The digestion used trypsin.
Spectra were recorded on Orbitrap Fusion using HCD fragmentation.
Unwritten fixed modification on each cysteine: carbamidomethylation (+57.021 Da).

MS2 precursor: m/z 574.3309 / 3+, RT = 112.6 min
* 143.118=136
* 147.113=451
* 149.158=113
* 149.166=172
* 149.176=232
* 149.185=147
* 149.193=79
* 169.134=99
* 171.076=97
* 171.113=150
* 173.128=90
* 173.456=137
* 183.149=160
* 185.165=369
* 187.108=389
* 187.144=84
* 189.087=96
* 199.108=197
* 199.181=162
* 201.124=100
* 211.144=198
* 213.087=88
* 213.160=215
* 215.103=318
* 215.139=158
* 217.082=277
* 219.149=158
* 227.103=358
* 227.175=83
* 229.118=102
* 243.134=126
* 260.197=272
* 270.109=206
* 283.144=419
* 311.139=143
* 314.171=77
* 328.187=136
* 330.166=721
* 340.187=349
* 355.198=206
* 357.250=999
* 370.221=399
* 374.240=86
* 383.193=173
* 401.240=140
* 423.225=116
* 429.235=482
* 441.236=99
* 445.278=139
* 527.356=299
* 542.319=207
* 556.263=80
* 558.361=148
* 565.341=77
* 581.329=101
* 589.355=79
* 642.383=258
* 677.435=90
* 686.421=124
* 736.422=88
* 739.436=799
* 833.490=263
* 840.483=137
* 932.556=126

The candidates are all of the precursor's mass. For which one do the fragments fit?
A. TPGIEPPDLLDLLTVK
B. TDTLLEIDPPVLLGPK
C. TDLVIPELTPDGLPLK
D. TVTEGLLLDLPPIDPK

TDLVIPELTPDGLPLK, candidate C. Matched b and y ion counts: 2 for A, 4 for B, 12 for C and 2 for D.

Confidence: 0.99
Peak annotations:
- int(GL-CO), 143.118
- y1, 147.113
- int(GL), 171.113
- int(IP-CO), 183.149
- int(LV-CO), 185.165
- int(LT-CO), 187.144
- a2, 189.087
- int(TP), 199.108
- int(DL-CO), 201.124
- int(IP), 211.144
- int(PD), 213.087
- int(LV), 213.160
- int(LT), 215.139
- b2, 217.082
- int(PE), 227.103
- int(DL), 229.118
- int(EL), 243.134
- y2, 260.197
- int(PDG), 270.109
- int(DLV), 328.187
- b3, 330.166
- int(IPE), 340.187
- y3, 357.250
- y7++, 370.221
- int(PDGL), 383.193
- a4, 401.240
- b4, 429.235
- int(PELT), 441.236
- y5, 527.356
- b5, 542.319
- y11-H2O++, 581.329
- y6, 642.383
- y7, 739.436
- y8, 840.483